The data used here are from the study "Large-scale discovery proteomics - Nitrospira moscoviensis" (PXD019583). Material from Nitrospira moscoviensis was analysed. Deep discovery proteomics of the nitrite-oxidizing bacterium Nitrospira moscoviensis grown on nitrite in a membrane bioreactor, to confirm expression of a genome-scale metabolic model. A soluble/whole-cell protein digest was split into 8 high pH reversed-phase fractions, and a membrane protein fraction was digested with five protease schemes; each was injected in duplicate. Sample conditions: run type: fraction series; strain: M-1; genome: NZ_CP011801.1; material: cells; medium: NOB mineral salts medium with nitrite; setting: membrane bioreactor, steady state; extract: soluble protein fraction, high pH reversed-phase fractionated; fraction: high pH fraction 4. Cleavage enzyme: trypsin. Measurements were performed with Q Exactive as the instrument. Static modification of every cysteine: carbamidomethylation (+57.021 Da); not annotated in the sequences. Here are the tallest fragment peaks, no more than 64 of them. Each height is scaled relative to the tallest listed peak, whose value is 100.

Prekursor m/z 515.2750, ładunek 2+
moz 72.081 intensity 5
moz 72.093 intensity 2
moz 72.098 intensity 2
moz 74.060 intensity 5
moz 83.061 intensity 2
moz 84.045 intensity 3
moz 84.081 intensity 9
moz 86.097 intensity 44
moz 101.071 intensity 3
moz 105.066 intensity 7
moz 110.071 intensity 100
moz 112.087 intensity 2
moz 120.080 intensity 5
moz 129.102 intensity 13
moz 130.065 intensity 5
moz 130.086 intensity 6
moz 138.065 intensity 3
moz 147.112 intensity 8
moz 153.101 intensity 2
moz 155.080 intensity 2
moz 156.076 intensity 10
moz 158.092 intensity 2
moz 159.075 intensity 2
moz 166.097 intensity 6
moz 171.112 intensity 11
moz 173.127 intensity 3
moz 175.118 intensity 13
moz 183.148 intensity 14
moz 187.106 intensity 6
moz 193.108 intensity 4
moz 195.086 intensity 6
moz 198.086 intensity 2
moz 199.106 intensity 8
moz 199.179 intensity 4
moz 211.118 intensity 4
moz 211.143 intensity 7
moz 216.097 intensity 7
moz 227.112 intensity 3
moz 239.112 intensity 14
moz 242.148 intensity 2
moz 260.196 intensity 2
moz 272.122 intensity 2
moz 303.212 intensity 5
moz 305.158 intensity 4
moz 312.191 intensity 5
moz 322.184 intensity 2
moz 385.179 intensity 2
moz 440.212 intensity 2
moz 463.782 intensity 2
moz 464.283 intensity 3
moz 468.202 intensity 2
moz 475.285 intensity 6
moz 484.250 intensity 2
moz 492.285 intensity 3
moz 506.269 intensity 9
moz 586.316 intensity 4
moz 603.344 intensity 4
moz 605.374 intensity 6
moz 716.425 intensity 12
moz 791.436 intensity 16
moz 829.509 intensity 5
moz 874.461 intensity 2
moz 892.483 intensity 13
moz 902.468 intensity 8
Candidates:
1) HTGEIGLFR: almost certain
Mods: none | Theoretical neutral mass: 1028.5403 Da | Mass error: -4.7 ppm | Matched intensity: 54% | Backbone bonds with an ion: 6 of 8 | Source protein: Alanine--tRNA ligase (alaS, A0A0K2GD80) | Residues: 674-682 | Taxon: Nitrospira moscoviensis | Residues whose order the peaks leave open: G3-E4, G6-L7
Annotation:
  175.118 y1+
  322.184 y2+
  492.285 y4+
  605.374 y5+
  791.436 y7+
  892.483 y8+
  239.112 b2+
  158.092 y1-NH3+
  305.158 y2-NH3+
  211.118 a2+
  506.269 precursor-H2O++
  159.075 internal-TG
  171.112 internal-IG
  74.060 immonium T
  84.045 immonium E-H2O
  86.097 immonium L/I
  110.071 immonium H
  112.087 immonium R-NH3
  120.080 immonium F
Another precursor seems to contribute: TPIIQGSALK, charge 2, m/z 514.31; its peaks: y1+ 147.112, b2+ 199.106, y2+ 260.196, b3+ 312.191, y5+ 475.285, y6+ 603.344, y7+ 716.425, y8+ 829.509